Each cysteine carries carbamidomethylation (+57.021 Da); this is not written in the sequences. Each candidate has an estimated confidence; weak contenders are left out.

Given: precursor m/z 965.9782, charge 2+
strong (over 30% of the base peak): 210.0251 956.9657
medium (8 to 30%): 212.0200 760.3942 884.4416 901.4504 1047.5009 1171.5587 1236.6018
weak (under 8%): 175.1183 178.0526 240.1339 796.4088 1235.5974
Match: ELGVRDVDTADSGEQALR
Probability: 60%
Not ruled out: something else (40%)
Measured neutral mass: 1929.942 Da
Peak annotations:
175.1183  y1
760.3942  y7
884.4416  b8
901.4504  y17++
956.9657  prec-H2O++
1047.5009  y10
1171.5587  b11

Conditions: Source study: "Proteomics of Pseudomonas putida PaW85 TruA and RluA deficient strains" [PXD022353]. This sample is of Pseudomonas putida KT2440 origin. The sample: strain: PaW85 (KT2440 isogenic); material: whole cells; genotype: wild type; medium: M9 glucose + casamino acids; time: mid-log phase. Proteolytic enzyme: trypsin. For these measurements the instrument was LTQ Orbitrap XL.